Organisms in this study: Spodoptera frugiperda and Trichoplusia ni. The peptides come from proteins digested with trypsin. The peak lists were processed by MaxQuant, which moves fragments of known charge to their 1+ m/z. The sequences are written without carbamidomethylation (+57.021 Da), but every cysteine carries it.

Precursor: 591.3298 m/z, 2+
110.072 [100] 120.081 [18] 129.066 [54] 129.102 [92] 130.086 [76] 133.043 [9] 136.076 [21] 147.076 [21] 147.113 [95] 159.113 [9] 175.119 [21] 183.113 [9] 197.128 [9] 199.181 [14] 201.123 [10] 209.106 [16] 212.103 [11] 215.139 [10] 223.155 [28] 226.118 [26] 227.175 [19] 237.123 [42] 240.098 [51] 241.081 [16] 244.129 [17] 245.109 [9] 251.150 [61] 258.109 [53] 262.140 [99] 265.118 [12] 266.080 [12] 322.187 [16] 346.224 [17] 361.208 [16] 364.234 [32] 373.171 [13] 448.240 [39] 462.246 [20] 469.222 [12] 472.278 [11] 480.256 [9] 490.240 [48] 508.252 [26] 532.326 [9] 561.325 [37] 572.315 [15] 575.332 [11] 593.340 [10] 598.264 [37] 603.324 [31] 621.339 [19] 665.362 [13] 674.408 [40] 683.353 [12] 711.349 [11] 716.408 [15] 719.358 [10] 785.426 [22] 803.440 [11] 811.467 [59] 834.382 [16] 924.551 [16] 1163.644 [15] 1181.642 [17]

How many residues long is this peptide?
Length: 10 residues.

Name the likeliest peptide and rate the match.
EQLHLLSVDK [99%]

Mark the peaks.
y1 (147.113); y2 (262.140); y3 (361.208); y4 (448.240); y5 (561.325); y6 (674.408); y7 (811.467); y8 (924.551); b2 (258.109); b4 (508.252); b5 (621.339); y1-H2O (129.102); y1-NH3 (130.086); y2-H2O (244.129); b2-H2O (240.098); b2-NH3 (241.081); b4-H2O (490.240); b5-H2O (603.324); b6-H2O (716.408); b7-H2O (803.440); a4 (480.256); a5 (593.340); internal LS-H2O (183.113); internal LL-CO (199.181); internal LS (201.123); internal LH-CO (223.155); internal LL (227.175); internal LH (251.150); internal LHL (364.234); imm(H) (110.072)